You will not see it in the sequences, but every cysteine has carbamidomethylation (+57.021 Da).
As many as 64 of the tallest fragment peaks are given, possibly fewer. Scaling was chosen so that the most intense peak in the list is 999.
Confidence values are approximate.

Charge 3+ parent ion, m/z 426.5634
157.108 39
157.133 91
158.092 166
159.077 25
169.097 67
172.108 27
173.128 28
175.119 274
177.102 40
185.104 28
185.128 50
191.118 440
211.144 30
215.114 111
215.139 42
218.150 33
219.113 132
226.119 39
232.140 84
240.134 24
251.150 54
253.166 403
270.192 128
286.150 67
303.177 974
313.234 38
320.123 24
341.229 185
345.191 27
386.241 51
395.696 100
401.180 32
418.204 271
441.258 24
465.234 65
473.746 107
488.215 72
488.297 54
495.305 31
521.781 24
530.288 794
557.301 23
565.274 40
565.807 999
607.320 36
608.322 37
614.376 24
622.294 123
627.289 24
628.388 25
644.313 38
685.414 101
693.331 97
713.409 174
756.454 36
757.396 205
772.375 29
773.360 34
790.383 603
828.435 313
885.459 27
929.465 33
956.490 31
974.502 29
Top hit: FALRPAGFDAGR
Assignment confidence: very strong
Modifications: none
Formula: C58H88N18O15
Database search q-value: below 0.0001
Source protein: ABC transporter, periplasmic substrate-binding protein (SPO0050, Q5LWK7)
Residues: 305-316
Protein's organism: Ruegeria pomeroyi
Measured neutral mass: 1276.668 Da
Peaks accounted for:
175.119  y1
232.140  y2
303.177  y3
418.204  y4
565.274  y5
622.294  y6
693.331  y7
790.383  y8
395.696  y8^2+
473.746  y9^2+
530.288  y10^2+
565.807  y11^2+
219.113  b2
488.297  b4
713.409  b7
157.108  y1-18
158.092  y1-17
215.114  y2-17
286.150  y3-17
401.180  y4-17
772.375  y8-18
773.360  y8-17
929.465  y9-17
465.234  y9-17^2+
191.118  a2
685.414  a7
157.133  AL-28 internal
169.097  PA internal
185.128  AL internal
226.119  PAG internal
270.192  LR internal
320.123  GFD internal
341.229  ALR internal
488.215  PAGFD internal

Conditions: Species in the dataset: Alteromonas macleodii and Ruegeria pomeroyi DSS-3. Recorded for this sample: strain: DSS-3; material: cells; medium: glucose + acetate. Proteins were proteolysed with trypsin. The experiment used Orbitrap Fusion as its mass spectrometer.